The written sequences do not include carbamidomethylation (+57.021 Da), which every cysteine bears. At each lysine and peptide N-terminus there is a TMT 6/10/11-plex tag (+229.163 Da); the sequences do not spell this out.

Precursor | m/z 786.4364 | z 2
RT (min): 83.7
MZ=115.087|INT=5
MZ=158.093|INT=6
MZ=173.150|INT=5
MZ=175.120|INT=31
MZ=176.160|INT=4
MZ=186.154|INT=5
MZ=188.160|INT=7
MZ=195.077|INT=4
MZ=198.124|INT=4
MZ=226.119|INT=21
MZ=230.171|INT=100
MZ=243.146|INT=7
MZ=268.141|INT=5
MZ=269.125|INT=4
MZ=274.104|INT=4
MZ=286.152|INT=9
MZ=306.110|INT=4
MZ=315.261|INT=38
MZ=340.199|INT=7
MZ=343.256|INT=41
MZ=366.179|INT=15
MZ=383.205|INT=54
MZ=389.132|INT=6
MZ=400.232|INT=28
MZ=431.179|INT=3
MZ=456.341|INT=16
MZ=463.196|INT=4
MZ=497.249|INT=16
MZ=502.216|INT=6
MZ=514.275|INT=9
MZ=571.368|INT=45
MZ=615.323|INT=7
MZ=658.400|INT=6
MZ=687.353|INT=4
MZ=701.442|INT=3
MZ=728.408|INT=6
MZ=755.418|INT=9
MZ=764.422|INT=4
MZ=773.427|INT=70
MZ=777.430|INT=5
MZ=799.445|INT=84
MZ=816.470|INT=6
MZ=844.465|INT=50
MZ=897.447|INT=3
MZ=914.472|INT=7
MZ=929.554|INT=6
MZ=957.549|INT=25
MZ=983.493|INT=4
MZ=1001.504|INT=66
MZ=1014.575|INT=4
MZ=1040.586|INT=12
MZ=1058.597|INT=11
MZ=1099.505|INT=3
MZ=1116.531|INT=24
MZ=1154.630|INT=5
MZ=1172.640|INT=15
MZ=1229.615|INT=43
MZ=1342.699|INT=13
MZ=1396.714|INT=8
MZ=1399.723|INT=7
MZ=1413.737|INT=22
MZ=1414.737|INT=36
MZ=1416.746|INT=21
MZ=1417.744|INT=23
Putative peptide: ILDSDALTNPQR, probability 99%
Modifications: only the fixed ones; Elemental formula: C64[13C]4H115N18[15N]O23; Bond coverage: 10 of 11; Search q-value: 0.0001; From protein: Ferredoxin (Dhaf_3310, B8G2H8); Location: 211-222; Organism: Desulfitobacterium hafniense; Measured neutral mass: 1570.858 Da
Explained peaks: 158.093 is y1-NH3, 175.120 is y1, 198.124 is PQ-CO internal, 226.119 is PQ internal, 230.171 is whole tag, 274.104 is SDA internal, 286.152 is y2-NH3, 315.261 is a1, 343.256 is b1, 383.205 is y3-NH3, 389.132 is DSDA internal, 400.232 is y3, 431.179 is LDSD internal, 456.341 is b2, 497.249 is y4-NH3, 514.275 is y4, 571.368 is b3, 615.323 is y5, 658.400 is b4, 728.408 is y6, 755.418 is b5-H2O, 773.427 is b5, 777.430 is parent-H2O^2, 799.445 is y7, 816.470 is a6, 844.465 is b6, 897.447 is y8-NH3, 914.472 is y8, 929.554 is a7, 957.549 is b7, 983.493 is y9-H2O, 1001.504 is y9, 1040.586 is b8-H2O, 1058.597 is b8, 1099.505 is y10-NH3, 1116.531 is y10, 1154.630 is b9-H2O, 1172.640 is b9, 1229.615 is y11

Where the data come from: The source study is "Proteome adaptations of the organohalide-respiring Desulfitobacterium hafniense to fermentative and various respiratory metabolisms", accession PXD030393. Sample species: Desulfitobacterium hafniense DCB-2. Recorded for this sample: strain: DCB-2; material: cells; extract: OFF-Gel peptide fraction; fraction: 01. The peptides come from proteins digested with trypsin. Note that the data were acquired on Orbitrap Fusion Lumos with HCD fragmentation.